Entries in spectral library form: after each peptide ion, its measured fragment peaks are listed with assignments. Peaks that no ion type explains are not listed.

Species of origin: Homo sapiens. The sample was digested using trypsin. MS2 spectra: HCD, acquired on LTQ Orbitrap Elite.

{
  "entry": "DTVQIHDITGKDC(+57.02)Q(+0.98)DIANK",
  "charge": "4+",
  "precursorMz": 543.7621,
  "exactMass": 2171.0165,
  "peak_list": {"129.102": [892, "y1-H2O"], "130.086": [154, "y1-NH3"], "147.112": [265, "y1"], "189.087": [999, "a2"], "199.071": [211, "b2-H2O"], "217.082": [394, "b2"], "243.144": [50, "y2-H2O"], "244.129": [111, "y2-NH3"], "261.155": [263, "y2"], "287.171": [54, "internal-TGK"], "298.139": [153, "b3-H2O"], "332.193": [266, "y3"], "366.176": [135, "internal-IHD"], "379.205": [42, "internal-QIH"], "405.109": [59, "internal-DC(+57.02)Q(+0.98)"], "445.280": [176, "y4"], "520.133": [54, "internal-DC(+57.02)Q(+0.98)D"], "539.247": [252, "y14^3"], "546.753": [47, "y9^2"], "560.301": [119, "y5"], "575.260": [55, "y10^2"], "576.944": [92, "y15^3"], "617.280": [70, "y11-NH3^2"], "619.630": [52, "y16^3"], "625.785": [158, "y11^2"], "652.651": [187, "y17^3"], "673.822": [53, "y12-NH3^2"], "682.328": [101, "y12^2"], "739.845": [184, "y13^2"], "740.343": [202, "y13^2 iso1"], "792.349": [49, "b7-NH3"], "808.372": [343, "y14^2"], "849.369": [124, "y7"], "864.913": [160, "y15^2"], "920.419": [83, "y16-NH3^2"], "964.402": [186, "y8"], "1149.514": [60, "y10"], "1250.562": [87, "y11"]}
}
P(correct): 95%

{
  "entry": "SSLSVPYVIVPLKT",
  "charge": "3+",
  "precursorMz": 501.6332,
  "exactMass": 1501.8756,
  "peak_list": {"136.076": [367, "imm. Y"], "147.076": [156, "a2"], "159.111": [50, "internal-SV-CO"], "169.132": [59, "internal-VP-CO"], "173.128": [49, "internal-SL-CO"], "175.071": [159, "b2"], "183.113": [34, "internal-SL-H2O"], "183.148": [180, "internal-PL-CO"], "185.164": [190, "internal-VI-CO"], "187.107": [44, "internal-SV"], "197.127": [100, "internal-VP"], "201.123": [58, "internal-SL"], "211.144": [215, "internal-PL"], "213.159": [87, "internal-VI"], "229.652": [100, "y4^2"], "230.150": [74, "y2-H2O"], "231.136": [43, "y2-NH3"], "233.128": [184, "internal-PY-CO"], "242.185": [115, "internal-LK"], "248.160": [476, "y2"], "261.123": [305, "internal-PY"], "270.145": [186, "b3-H2O"], "284.161": [33, "internal-SVP"], "288.156": [60, "b3"], "339.239": [315, "internal-PLK"], "357.177": [280, "b4-H2O"], "360.192": [315, "internal-VPY"], "361.245": [72, "y3"], "375.186": [62, "b4"], "440.287": [170, "y4-H2O"], "456.245": [251, "b5-H2O"], "458.295": [999, "y4"], "473.275": [88, "internal-PYVI"], "474.255": [102, "b5"], "515.323": [52, "y9^2"], "553.301": [65, "b6-H2O"], "557.363": [281, "y5"], "670.450": [152, "y6"], "716.359": [101, "b7-H2O"], "734.365": [65, "b7"], "769.514": [131, "y7"], "932.588": [50, "y8"]}
}
P(correct): 99%

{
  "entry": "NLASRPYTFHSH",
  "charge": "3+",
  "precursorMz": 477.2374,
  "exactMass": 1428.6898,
  "peak_list": {"120.080": [295, "imm. F"], "136.075": [236, "imm. Y"], "156.077": [937, "y1"], "157.134": [89, "internal-LA-CO"], "185.128": [42, "internal-LA"], "190.588": [59, "y3^2"], "200.139": [999, "a2"], "225.099": [326, "y2-H2O"], "228.133": [135, "b2"], "237.123": [59, "internal-YT-CO"], "243.109": [532, "y2"], "265.118": [105, "internal-YT"], "299.169": [37, "b3"], "315.177": [67, "internal-ASR"], "380.167": [110, "y3"], "444.699": [68, "y7^2"], "527.241": [54, "y4"], "557.265": [88, "y9-H2O^2"], "566.268": [307, "y9^2"], "585.787": [52, "b10-NH3^2"], "592.781": [167, "y10-H2O^2"], "601.788": [606, "y10^2"], "628.281": [59, "y5"], "658.321": [107, "y11^2"], "870.404": [53, "y7-H2O"], "888.393": [94, "y7"]}
}
P(correct): 99%

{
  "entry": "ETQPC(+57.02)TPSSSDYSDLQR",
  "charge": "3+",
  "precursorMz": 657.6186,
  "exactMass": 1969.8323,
  "peak_list": {"133.043": [41, "imm. C(cam)"], "136.075": [688, "imm. Y"], "147.077": [52, "internal-SS-CO"], "157.061": [64, "internal-SS-H2O"], "157.097": [75, "internal-PS-CO"], "167.081": [142, "internal-PS-H2O"], "175.071": [61, "internal-SS"], "175.119": [252, "y1"], "185.092": [165, "internal-PS"], "203.066": [55, "internal-SD"], "203.102": [74, "a2"], "213.087": [132, "b2-H2O"], "223.108": [71, "internal-YS-CO"], "230.095": [100, "internal-PC(+57.02)-CO"], "242.148": [44, "internal-LQ"], "251.102": [109, "internal-YS"], "258.090": [324, "internal-PC(+57.02)"], "286.149": [109, "y2-NH3"], "303.176": [138, "y2"], "341.146": [263, "b3-H2O"], "359.138": [387, "internal-PC(+57.02)T"], "391.195": [45, "y6^2"], "416.261": [378, "y3"], "474.179": [129, "internal-PSSSD"], "531.289": [285, "y4"], "543.222": [78, "internal-PC(+57.02)TPS"], "618.321": [999, "y5"], "627.780": [131, "y11^2"], "699.271": [120, "b6-H2O"], "717.276": [143, "b6"], "781.381": [587, "y6"], "896.414": [461, "y7"], "965.442": [45, "y8-H2O"], "983.438": [309, "y8"], "1053.448": [37, "y9-NH3"], "1070.483": [264, "y9"], "1157.502": [258, "y10"], "1236.542": [81, "y11-H2O"], "1254.557": [240, "y11"]}
}
P(correct): 99%

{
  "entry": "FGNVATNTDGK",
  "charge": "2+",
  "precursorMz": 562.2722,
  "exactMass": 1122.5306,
  "peak_list": {"120.081": [999, "imm. F"], "129.102": [37, "y1-H2O"], "147.112": [31, "y1"], "172.071": [52, "internal-GN"], "177.102": [95, "a2"], "186.124": [194, "y2-H2O"], "204.134": [160, "y2"], "205.097": [224, "b2"], "214.120": [49, "internal-NV"], "216.097": [46, "internal-TN"], "269.123": [14, "internal-ATN-H2O"], "271.139": [41, "internal-GNV"], "287.132": [15, "internal-ATN"], "291.145": [20, "a3"], "319.137": [370, "b3"], "390.214": [103, "a4"], "402.198": [25, "y4-H2O"], "418.207": [44, "b4"], "420.207": [112, "y4"], "432.171": [19, "internal-TNTD"], "472.220": [18, "b5-NH3"], "489.240": [14, "b5"], "517.224": [43, "y5-NH3"], "534.251": [143, "y5"], "553.270": [14, "precursor-H2O^2"], "617.285": [32, "y6-H2O"], "618.277": [22, "y6-NH3"], "635.299": [339, "y6"], "688.326": [105, "y7-H2O"], "706.335": [708, "y7"], "805.403": [156, "y8"], "902.427": [23, "y9-NH3"], "919.446": [77, "y9"], "958.460": [16, "y10-H2O"], "959.447": [76, "y10-NH3"], "976.469": [162, "y10"]}
}
P(correct): 99%